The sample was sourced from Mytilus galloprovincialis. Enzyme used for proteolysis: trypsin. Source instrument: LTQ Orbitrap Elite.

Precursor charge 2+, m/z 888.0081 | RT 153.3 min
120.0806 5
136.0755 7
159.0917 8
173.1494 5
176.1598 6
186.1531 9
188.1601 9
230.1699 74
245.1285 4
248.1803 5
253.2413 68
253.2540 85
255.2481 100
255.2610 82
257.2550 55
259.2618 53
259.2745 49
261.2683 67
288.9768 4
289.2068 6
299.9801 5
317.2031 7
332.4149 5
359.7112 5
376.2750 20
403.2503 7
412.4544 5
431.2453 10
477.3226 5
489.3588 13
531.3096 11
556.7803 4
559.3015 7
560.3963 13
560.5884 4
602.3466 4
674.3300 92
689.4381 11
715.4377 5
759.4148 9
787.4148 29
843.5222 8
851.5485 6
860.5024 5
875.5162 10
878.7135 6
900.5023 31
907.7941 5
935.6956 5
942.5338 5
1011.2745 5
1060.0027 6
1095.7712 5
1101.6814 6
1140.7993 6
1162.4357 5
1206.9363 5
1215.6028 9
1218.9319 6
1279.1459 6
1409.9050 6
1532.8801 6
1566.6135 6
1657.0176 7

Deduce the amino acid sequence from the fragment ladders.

A neutral mass of 1774.002 Da follows from the precursor at m/z 888.0081 with charge 2+.

We read the y series from the C-terminus, starting from water plus a proton (19.018):
y1 376.2750: +357.2572 = K(+229.16)
y2 489.3588: +113.0838 = L/I
y3 560.3963: +71.0375 = A
y4 689.4381: +129.0418 = E
y5 875.5162: +186.0781 = W
y7 1101.6814: +226.1652 = a mass that would fit L/I + L/I
Step from the last y ion to MH+: 673.33 = an unread stretch

b ions read from the N-terminal end; the starting point is a proton (1.007):
b1 317.2031: +316.1958 = S with the terminal +229.16
b2 431.2453: +114.0422 = N
b3 559.3015: +128.0562 = Q
b4 674.3300: +115.0285 = D
b5 787.4148: +113.0848 = L/I
b6 900.5023: +113.0875 = L/I

We match the spectrum to [TMT6plex]-SNQDLLWEALK[TMT6plex], calculated mass 1774.003 Da. These steps cannot tell L from I.

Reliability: 99%
Annotated peaks: {"159.0917": "W immonium", "230.1699": "tag ion", "289.2068": "a1+", "317.2031": "b1+", "376.2750": "y1+", "403.2503": "a2+", "431.2453": "b2+", "489.3588": "y2+", "531.3096": "a3+", "559.3015": "b3+", "560.3963": "y3+", "674.3300": "b4+", "689.4381": "y4+", "759.4148": "a5+", "787.4148": "b5+", "875.5162": "y5+", "900.5023": "b6+", "1101.6814": "y7+", "1215.6028": "b8+"}